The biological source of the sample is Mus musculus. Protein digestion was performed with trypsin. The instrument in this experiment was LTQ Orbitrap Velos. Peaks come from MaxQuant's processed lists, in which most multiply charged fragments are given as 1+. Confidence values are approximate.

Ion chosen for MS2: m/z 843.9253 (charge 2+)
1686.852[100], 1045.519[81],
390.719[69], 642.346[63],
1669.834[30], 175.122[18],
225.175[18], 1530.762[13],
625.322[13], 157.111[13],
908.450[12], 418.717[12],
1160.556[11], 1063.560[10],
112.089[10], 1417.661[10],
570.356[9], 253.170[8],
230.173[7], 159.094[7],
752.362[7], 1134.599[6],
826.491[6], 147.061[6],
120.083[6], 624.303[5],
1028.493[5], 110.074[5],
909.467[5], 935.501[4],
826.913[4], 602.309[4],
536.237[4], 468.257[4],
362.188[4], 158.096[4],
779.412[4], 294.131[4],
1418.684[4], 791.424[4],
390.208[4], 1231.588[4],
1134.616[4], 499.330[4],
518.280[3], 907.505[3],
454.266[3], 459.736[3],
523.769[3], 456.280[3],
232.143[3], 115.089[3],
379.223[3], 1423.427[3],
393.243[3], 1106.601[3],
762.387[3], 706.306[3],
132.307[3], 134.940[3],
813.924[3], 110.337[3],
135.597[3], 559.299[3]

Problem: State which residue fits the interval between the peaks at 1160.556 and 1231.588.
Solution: The match is alanine (A): gap 71.032, residue mass 71.037.

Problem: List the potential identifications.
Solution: RLWADHGVQAC(+71.04)FGR (strong, 90%)

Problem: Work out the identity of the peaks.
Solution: 175.122 is y1, 232.143 is y2, 624.303 is y5, 752.362 is y6, 908.450 is y8, 1045.519 is y9, 1160.556 is y10, 1231.588 is y11, 1417.661 is y12, 1530.762 is y13, 456.280 is b3, 642.346 is b5, 779.412 is b6, 418.717 is b7^2, 935.501 is b8, 468.257 is b8^2, 1063.560 is b9, 1134.599 is b10, 157.111 is y1-H2O, 158.096 is y1-NH3, 362.188 is y3-NH3, 536.237 is y4-NH3, 1028.493 is y9-NH3, 253.170 is b2-NH3, 625.322 is b5-NH3, 762.387 is b6-NH3, 459.736 is b8-NH3^2, 523.769 is b9-NH3^2, 907.505 is a8, 1106.601 is a10, 1686.852 is parent, 110.074 is immonium H, 112.089 is immonium R-NH3, 120.083 is immonium F, 159.094 is immonium W

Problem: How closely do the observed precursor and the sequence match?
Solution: The deviation from the calculated m/z of 843.9177 is +9.0 ppm.

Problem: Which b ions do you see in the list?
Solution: b3, b5, b6, b7, b8, b9 and b10.

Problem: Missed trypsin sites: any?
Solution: The number of missed sites is 1: after R1.

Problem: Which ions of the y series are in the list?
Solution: y1, y2, y5, y6, y8, y9, y10, y11, y12 and y13.